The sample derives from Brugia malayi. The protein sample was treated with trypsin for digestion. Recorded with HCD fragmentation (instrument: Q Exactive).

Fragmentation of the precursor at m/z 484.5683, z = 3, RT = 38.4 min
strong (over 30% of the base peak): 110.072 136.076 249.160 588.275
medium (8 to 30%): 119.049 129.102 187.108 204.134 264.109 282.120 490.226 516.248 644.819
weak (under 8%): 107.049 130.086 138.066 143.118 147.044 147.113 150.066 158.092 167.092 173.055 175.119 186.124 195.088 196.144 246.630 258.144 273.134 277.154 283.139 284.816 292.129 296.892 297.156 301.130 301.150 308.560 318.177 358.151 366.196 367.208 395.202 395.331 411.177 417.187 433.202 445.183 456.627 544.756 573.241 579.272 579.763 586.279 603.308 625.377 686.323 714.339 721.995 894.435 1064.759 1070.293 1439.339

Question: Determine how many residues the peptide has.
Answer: 13 residues long.

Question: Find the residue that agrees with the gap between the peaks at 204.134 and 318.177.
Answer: Between the peaks lies a gap of 114.043, matching asparagine (N), for which the residue mass is 114.043.

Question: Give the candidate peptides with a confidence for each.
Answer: YISGHYQLGDNGK - secure

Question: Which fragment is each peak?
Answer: Y immonium at 136.08; H immonium at 110.07; a2 at 249.16; y11(2+) at 588.28; int. SGH at 282.12; y1-H2O at 129.10; y2 at 204.13; int. SGH-H2O at 264.11; y2-NH3 at 187.11; y9(2+) at 516.25; y12(2+) at 644.82; y5 at 490.23; y3 at 318.18; y1-NH3 at 130.09; y6 at 603.31; int. GH at 195.09; y3-NH3 at 301.15; y11-NH3(2+) at 579.76; y1 at 147.11; int. SGHY at 445.18; int. YQ at 292.13; b2 at 277.15; y8 at 894.44; int. ISG at 258.14; y7-NH3 at 714.34; y10(2+) at 544.76; y11-H2O(2+) at 579.27; y2-H2O at 186.12; y4 at 433.20; int. HY-CO at 273.13; int. GH-CO at 167.09; int. GD at 173.06; int. ISGH at 395.20; int. HY at 301.13; y6-NH3 at 586.28; int. GHY at 358.15